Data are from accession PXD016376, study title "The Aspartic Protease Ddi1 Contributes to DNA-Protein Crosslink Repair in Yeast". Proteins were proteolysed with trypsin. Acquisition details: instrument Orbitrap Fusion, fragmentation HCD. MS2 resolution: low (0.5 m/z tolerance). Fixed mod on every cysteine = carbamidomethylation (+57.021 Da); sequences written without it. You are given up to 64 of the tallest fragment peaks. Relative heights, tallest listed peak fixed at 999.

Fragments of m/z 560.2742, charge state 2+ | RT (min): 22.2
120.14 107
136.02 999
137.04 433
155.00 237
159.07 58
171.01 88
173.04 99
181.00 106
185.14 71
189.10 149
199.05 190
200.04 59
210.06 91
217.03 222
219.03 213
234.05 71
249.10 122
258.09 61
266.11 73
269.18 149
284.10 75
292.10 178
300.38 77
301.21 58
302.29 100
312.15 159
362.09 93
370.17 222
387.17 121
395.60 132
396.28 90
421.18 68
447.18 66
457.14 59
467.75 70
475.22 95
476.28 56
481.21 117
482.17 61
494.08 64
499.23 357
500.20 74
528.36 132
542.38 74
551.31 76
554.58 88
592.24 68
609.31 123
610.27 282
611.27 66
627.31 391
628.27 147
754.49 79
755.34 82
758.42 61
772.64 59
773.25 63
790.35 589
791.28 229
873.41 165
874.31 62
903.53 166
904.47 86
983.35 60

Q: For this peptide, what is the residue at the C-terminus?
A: Residue: lysine (K).

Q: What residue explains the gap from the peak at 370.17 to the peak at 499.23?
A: With a residue mass of 129.04, glutamate (E) matches the gap of 129.06.

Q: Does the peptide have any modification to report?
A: Yes, modified as follows: a heavy SILAC label on K9.

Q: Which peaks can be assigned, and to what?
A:
- imm Y, 136.02
- y6, 790.35
- y5, 627.31
- y4, 499.23
- y5-NH3, 610.27
- y1, 155.00
- y6 isotope, 791.28
- y3, 370.17
- b2, 217.03
- b2-H2O, 199.05
- y7, 903.53
- b3-H2O, 312.15
- y2, 269.18
- a2, 189.10
- y5 isotope, 628.27
- y6++, 395.60
- y5-H2O, 609.31
- y4-H2O, 481.21
- a3, 302.29
- b4-H2O, 475.22
- y7 isotope, 904.47
- prec-H2O++, 551.31
- y4 isotope, 500.20
- y5-NH3 isotope, 611.27
- y6-NH3, 773.25

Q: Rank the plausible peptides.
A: ESLYQETNK[Label:13C(6)15N(2)] 0.99

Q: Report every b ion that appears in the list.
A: b2.

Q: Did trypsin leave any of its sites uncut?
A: No, none.

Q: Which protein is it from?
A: DNA replication licensing factor MCM7 (MCM7, P38132), residues 725 to 733.